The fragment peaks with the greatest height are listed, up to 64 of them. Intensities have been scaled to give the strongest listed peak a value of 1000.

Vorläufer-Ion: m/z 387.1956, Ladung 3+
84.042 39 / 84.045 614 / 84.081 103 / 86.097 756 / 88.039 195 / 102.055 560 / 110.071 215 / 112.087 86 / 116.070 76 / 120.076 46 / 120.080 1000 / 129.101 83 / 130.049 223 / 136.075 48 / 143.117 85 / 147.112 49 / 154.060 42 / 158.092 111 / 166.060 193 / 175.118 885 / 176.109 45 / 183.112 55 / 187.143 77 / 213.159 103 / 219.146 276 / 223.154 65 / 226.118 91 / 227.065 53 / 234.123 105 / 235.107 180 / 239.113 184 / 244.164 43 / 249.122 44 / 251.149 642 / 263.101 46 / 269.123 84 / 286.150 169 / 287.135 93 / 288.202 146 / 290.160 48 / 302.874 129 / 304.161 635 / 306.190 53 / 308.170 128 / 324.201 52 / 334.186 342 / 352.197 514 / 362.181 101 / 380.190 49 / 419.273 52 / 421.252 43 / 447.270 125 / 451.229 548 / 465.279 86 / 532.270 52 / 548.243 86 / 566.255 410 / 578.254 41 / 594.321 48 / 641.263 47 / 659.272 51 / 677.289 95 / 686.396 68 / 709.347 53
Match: IHTLEDFQ[Deamidated]R
Certainty: 99%
PTMs: deamidation on Q8
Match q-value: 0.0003
Source protein: 3-hydroxyacyl-CoA dehydrogenase type-2 (Hsd17b10, O08756)
Position in protein: 108-116
Taxon: Mus musculus
Neutral mass: 1158.565 Da
Fragment assignments:
84.05 → imm(E-H2O)
86.10 → imm(L/I)
88.04 → imm(D)
102.06 → imm(E)
110.07 → imm(H)
112.09 → imm(R-NH3)
120.08 → imm(F)
158.09 → y_1-NH3
175.12 → y_1
223.15 → a_2
226.12 → y_3²⁺
235.11 → internal DF-CO
239.11 → internal HT
251.15 → b_2
263.10 → internal DF
286.15 → y_2-H2O
287.14 → y_2-NH3
304.16 → y_2
324.20 → a_3
334.19 → b_3-H2O
352.20 → b_3
447.27 → b_4-H2O
451.23 → y_3
465.28 → b_4
548.24 → y_4-H2O
566.26 → y_4
594.32 → b_5
677.29 → y_5-H2O
709.35 → b_6

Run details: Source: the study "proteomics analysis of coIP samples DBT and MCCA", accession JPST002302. Sample origin: Mus musculus. Co-immunoprecipitation proteomics from mouse hearts to examine interaction partners of BCKDH complex component DBT and of MCCA in wild type versus mitolnc-deficient mice. Specific antibody pull-downs are compared with IgG control pull-downs, with three biological replicates per group, each analysed as several runs. Recorded for this sample: genotype: wild type; treatment: anti-MCCA antibody pull-down. Enzyme: trypsin. The instrument in this experiment was Q Exactive; ions were fragmented by HCD.